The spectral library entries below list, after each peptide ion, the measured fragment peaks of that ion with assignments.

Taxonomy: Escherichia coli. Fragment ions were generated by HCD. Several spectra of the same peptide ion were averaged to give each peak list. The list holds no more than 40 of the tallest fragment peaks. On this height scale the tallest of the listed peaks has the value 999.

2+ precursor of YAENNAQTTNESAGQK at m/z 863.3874
122.22 49
124.44 130
124.45 237
124.46 170
124.47 503
124.48 482
124.48 640
124.49 698
124.50 631
124.51 603
124.52 839
124.53 162
124.53 515
124.54 316
124.56 111
136.08 341 immonium Y
152.06 171
207.11 219 a2
235.11 219 b2
301.78 999
332.19 190 y3
403.23 72 y4
490.26 139 y5
575.21 93 b5-NH3
834.39 153 y8
935.44 419 y9
1046.47 81 y10-NH3
1063.50 197 y10
1134.53 173 y11
Confidence: 0.99